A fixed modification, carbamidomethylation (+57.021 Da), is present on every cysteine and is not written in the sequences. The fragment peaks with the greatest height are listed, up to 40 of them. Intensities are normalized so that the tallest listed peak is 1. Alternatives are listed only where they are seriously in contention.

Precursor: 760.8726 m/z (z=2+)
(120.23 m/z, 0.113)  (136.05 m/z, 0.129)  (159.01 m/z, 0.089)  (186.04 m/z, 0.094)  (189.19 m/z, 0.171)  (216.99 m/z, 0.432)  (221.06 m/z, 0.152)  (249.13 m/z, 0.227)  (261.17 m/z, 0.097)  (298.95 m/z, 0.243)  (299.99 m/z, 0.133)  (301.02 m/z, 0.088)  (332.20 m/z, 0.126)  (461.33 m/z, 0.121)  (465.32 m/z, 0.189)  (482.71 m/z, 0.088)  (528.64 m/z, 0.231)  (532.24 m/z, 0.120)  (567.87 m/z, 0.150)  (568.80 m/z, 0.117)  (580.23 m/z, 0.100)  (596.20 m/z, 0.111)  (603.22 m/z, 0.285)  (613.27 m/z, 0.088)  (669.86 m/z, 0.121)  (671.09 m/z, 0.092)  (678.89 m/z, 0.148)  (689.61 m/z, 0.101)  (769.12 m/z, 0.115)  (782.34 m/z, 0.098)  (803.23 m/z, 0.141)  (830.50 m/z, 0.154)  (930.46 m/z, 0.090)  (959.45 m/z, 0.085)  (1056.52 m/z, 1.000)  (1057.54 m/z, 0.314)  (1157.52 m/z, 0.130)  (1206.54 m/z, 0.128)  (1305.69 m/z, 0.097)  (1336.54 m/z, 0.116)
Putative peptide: SEFTPDIQAAWQK [99%]
PTMs: none | Elemental formula: C69H101N17O22 | Calculated mass: 1519.7307 Da | Mass error: -0.0 ppm | Cleavages seen: 7 of 12 | Protein: Hemoglobin beta embryonic-3 (hbbe3, Q5BLF6) | Location: 121-133 | Neutral mass: 1519.731 Da | Order not shown by the fragments: S1-E2, D6-Q8, W11-K13
Annotation: 461.33 y3, 532.24 y4, 603.22 y5, 959.45 y8, 1056.52 y9, 528.64 y9++, 1157.52 y10, 216.99 b2, 189.19 a2, 159.01 imm(W), 1057.54 y9 M+1

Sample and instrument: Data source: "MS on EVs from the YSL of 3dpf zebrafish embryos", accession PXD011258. Material from Danio rerio was analysed. Experimental condition: material: extracellular vesicles. Enzymatic digestion was performed using trypsin. Mass spectrometer: LTQ Orbitrap. Fragmentation method: HCD. Expect fragment mass errors of up to 0.5 m/z.